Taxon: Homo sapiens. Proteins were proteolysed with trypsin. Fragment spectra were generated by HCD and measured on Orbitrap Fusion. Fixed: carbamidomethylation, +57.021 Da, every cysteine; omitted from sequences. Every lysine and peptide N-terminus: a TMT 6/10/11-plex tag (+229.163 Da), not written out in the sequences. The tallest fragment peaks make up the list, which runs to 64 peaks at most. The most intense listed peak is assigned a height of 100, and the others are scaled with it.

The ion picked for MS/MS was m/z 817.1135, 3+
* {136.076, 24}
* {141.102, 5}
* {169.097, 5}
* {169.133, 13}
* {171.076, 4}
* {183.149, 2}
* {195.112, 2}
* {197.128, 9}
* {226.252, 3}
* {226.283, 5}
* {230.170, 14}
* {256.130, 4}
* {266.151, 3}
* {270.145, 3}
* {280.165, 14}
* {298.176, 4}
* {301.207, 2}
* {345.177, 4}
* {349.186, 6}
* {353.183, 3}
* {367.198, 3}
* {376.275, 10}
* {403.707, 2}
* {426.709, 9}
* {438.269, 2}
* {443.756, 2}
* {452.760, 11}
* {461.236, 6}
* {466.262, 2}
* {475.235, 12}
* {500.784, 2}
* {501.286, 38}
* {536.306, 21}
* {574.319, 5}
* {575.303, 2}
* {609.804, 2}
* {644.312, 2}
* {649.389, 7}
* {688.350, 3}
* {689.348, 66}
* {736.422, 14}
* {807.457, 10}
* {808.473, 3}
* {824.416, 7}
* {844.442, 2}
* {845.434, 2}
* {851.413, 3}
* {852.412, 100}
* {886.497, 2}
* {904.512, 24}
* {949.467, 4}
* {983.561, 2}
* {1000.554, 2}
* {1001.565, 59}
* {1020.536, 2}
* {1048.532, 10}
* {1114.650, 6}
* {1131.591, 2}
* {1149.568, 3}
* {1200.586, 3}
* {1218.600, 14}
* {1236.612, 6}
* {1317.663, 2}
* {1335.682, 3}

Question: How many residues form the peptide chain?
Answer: Number of residues: 18.

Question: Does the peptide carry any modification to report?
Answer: Nope.

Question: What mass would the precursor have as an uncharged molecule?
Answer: The expression (m/z − 1.00728) × 3 evaluates to 2448.319 Da.

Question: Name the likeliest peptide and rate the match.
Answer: ACLDYPVTSVLPPASLCK
Confidence: firm, 99%
Also possible: none

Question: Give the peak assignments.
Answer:
  136.076 imm Y
  141.102 int PA-CO
  169.097 int PA
  169.133 int PV-CO
  195.112 int PP
  197.128 int PV
  230.170 tag ion
  256.130 int PAS
  266.151 int PPA
  280.165 int PVT-H2O
  298.176 int PVT
  301.207 b1
  353.183 int PPAS
  376.275 y1
  443.756 y6-H2O(2+)
  452.760 y6(2+)
  461.236 b2
  501.286 y7(2+)
  536.306 y2
  574.319 b3
  649.389 y3
  689.348 b4
  736.422 y4
  807.457 y5
  824.416 a5
  852.412 b5
  886.497 y6-H2O
  904.512 y6
  949.467 b6
  983.561 y7-H2O
  1001.565 y7
  1020.536 a7
  1048.532 b7
  1114.650 y8
  1218.600 b9-H2O
  1236.612 b9
  1317.663 b10-H2O
  1335.682 b10

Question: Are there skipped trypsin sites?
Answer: Missed sites: 0.

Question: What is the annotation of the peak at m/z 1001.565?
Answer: That's y7 at m/z 1001.565, in other words the last 7 residues (PPASLCK), charge 1+.

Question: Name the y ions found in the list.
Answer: y1, y2, y3, y4, y5, y6, y7 and y8.

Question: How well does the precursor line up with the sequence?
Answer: The error is +1.0 ppm relative to the theoretical m/z of 817.1127.